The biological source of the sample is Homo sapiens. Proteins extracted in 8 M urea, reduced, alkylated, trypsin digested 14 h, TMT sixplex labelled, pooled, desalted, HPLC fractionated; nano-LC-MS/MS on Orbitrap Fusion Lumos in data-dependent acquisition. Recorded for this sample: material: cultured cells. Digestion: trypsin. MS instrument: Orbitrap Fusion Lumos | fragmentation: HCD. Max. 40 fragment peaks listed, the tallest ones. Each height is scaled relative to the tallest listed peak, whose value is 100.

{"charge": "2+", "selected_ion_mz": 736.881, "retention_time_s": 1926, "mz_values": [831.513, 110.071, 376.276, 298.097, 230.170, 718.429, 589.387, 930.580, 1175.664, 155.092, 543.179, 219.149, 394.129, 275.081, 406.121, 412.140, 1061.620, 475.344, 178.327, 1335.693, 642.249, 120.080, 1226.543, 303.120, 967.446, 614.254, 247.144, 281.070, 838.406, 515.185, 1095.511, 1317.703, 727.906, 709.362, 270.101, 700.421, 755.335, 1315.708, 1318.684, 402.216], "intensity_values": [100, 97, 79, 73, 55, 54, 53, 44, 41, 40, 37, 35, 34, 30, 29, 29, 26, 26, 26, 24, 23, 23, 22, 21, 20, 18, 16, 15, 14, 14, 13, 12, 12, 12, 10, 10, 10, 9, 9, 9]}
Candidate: HC[+57.0215]NMVLENVK[+229.1629]
Confidence in the match: confident
Also possible: n/a
Elemental formula: C59[13C]4H106N17[15N]O18S2
Calculated mass: 1471.7478 Da
Bonds covered: 9 of 9
Protein match: Small nuclear ribonucleoprotein Sm D2 (SNRPD2, P62316)
Residues: 62-71
Taxon: Homo sapiens
Neutral mass: 1471.747 Da
Order not shown by the fragments: none
Marked peaks: y1 (376.28), y2 (475.34), y3 (589.39), y4 (718.43), y5 (831.51), y6 (930.58), y7 (1061.62), y8 (1175.66), y9 (1335.69), b2 (298.10), b3 (412.14), b4 (543.18), b5 (642.25), b6 (755.34), y4-H2O (700.42), b3-H2O (394.13), a2 (270.10), a4 (515.19), a5 (614.25), internal C[+57.0215]N (275.08), internal C[+57.0215]NM (406.12), immonium H (110.07), tag ion (230.17)